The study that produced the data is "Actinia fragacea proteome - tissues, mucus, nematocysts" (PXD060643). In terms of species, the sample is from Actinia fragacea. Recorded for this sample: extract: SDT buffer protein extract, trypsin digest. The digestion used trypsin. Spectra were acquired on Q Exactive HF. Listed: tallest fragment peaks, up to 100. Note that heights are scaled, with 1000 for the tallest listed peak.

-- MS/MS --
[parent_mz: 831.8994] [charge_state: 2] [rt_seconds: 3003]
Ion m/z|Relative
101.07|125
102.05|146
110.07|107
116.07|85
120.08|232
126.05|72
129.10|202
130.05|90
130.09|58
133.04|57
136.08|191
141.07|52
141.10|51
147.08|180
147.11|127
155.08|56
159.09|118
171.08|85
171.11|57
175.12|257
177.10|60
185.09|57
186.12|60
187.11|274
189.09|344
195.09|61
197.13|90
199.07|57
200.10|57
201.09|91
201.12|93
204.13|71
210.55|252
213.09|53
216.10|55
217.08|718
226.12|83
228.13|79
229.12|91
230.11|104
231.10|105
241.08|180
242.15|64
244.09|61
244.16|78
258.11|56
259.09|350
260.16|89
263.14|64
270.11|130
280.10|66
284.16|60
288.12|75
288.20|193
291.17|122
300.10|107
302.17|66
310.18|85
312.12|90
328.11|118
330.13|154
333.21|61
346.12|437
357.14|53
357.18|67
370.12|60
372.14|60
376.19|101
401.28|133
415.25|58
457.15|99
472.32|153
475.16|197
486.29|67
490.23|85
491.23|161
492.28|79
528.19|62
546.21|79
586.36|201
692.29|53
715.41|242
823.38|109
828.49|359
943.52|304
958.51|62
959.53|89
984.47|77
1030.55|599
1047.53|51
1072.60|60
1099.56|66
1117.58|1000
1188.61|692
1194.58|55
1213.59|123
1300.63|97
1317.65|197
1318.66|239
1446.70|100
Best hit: SEEEASSDLENALIR - confident, 99%
Share of listed intensity explained: 62%
Bonds covered: 13 of 14
From protein: Rootletin-like isoform X1 (LOC116290534, A0A6P8HCS5)
Position in protein: 251-265
Precursor neutral mass: 1661.784 Da
Ions assigned:
102.05: E immonium
175.12: y1
189.09: a2
199.07: b2-H2O
201.09: internal-EA
201.12: internal-DL-CO
216.10: internal-EN-CO
217.08: b2
229.12: internal-DL
231.10: internal-EE-CO
241.08: internal-EE-H2O
244.09: internal-EN
259.09: internal-EE
270.11: internal-EAS-H2O
288.12: internal-EAS
288.20: y2
312.12: internal-EEA-H2O
328.11: b3-H2O
330.13: internal-EEA
346.12: b3
357.18: internal-LEN
401.28: y3
457.15: b4-H2O
472.32: y4
475.16: b4
528.19: b5-H2O
546.21: b5
586.36: y5
715.41: y6
823.38: precursor-NH3^2
828.49: y7
943.52: y8
1030.55: y9
1099.56: y10-H2O
1117.58: y10
1188.61: y11
1300.63: y12-NH3
1317.65: y12
1318.66: y12 13C
1446.70: y13